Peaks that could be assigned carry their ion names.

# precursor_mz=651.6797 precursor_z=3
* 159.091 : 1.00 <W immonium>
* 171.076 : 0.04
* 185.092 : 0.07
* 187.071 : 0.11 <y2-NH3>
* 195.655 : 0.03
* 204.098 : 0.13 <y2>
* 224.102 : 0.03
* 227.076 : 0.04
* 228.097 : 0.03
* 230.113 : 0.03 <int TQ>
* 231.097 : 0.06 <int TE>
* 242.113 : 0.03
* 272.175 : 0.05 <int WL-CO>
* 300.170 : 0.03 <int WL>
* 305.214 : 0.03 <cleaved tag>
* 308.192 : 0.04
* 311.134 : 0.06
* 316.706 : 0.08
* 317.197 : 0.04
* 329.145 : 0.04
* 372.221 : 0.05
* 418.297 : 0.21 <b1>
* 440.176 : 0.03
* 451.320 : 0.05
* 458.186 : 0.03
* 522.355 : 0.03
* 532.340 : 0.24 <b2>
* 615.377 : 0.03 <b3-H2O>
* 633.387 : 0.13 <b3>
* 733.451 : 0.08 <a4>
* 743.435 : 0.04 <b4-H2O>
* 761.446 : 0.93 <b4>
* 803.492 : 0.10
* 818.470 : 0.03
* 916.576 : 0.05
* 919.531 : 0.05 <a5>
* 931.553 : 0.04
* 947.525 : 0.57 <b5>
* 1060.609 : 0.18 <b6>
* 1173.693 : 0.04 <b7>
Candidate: (+304.21)-INTQWLLTSGTTEAN, probability 0.99
Chemical formula: C79[13C]7H138N20[15N]2O29; Calculated monoisotopic mass: 1952.0176 Da; Share of listed intensity explained: 81%; Taxon: Streptomyces avidinii; Neutral mass: 1952.017 Da; Peptide ends: one end was not made by the enzyme; Order taken from the database: T8-E13, A14-N15

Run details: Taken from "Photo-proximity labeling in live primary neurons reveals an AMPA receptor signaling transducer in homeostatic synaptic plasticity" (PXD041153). The sample was obtained from Rattus norvegicus. Digestion enzyme: trypsin. Spectrometer: Orbitrap Exploris 480. Fragment m/z values are singly charged equivalents where a charge could be assigned, and as recorded otherwise.